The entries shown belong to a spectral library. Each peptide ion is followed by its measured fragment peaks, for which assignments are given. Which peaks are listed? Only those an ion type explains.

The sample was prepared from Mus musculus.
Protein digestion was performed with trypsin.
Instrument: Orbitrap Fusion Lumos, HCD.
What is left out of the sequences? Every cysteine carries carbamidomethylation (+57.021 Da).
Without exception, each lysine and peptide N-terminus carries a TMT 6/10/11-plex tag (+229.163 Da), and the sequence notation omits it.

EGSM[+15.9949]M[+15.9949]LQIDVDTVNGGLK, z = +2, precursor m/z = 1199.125
230.170  999 intact tag
331.218  204 a1+
359.213  283 b1+
376.276  648 y1+
416.234  134 b2+
475.272  170 a3+
489.360  123 y2+
503.266  254 b3+
546.382  175 y3+
586.304  207 b4-CH4SO+
603.403  365 y4+
615.330  114 y10-NH3++
650.302  82 b4+
717.446  476 y5+
733.339  129 b5-CH4SO+
816.514  192 y6+
846.423  95 b6-CH4SO+
917.561  452 y7+
974.481  141 b7-CH4SO+
1032.589  241 y8+
1131.656  279 y9+
1202.594  81 b9-CH4SO+
1203.596  99 b9-CH4SO+ isotope
1229.660  65 y10-NH3+
1246.683  236 y10+
1247.687  308 y10+ isotope
1359.767  125 y11+
1360.769  155 y11+ isotope
1470.807  64 y12-NH3+
1471.802  70 y12-NH3+ isotope
Certainty: 0.99

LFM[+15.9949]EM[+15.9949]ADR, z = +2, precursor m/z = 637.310
120.081  285 F immonium
158.093  109 y1-NH3+
175.119  906 y1+
230.170  719 intact tag
273.120  57 y2-NH3+
315.260  340 a1+
343.255  477 b1+
361.183  121 y3+
444.220  187 y4-CH4SO+
462.328  754 a2+
490.323  322 b2+
573.363  155 b3-CH4SO+
605.311  999 precursor-CH4SO++
619.248  77 y5-H2O+
702.403  433 b4-CH4SO+
738.405  112 a4+
766.401  112 b4+
849.440  61 b5-CH4SO+
867.365  84 y7-CH4SO+
1035.500  152 b7-CH4SO+
Certainty: 0.99